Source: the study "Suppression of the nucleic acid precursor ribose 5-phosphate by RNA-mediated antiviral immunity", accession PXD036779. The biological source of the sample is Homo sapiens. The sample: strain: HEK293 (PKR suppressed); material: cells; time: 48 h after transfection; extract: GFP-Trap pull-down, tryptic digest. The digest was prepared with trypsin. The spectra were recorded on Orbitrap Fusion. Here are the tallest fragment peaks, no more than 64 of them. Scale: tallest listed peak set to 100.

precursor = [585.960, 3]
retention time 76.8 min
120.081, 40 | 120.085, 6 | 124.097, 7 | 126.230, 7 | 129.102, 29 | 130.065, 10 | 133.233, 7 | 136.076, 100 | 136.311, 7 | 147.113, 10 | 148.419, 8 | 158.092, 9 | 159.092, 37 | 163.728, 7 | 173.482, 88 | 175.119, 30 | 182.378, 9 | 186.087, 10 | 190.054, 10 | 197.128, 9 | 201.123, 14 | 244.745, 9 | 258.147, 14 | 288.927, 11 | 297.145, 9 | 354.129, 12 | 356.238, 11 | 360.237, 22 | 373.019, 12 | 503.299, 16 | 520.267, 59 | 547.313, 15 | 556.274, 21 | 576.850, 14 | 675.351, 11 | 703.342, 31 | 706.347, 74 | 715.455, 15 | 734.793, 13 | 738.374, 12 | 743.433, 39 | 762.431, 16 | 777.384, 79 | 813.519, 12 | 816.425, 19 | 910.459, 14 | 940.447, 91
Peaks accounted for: 175.119: y1+, 360.237: y3+, 520.267: y4+, 706.347: y5+, 777.384: y6+, 940.447: y7+, 556.274: b5+, 703.342: b6+, 816.425: b7+, 158.092: y1-NH3+, 675.351: a6+, 503.299: int(KNFL), 120.081: Imm-F, 136.076: Imm-Y, 159.092: Imm-W
Likeliest peptide: [+42.0106]-GDVKNFLYAWC[+57.0215]GKR (high, 99%)
Chemical formula: C80H118N22O21S
Share of listed intensity explained: 58%
Bonds covered: 8 of 13
Organism: Homo sapiens
Observed mass: 1754.858 Da
Order not shown by the fragments: G1-N5, G12-K13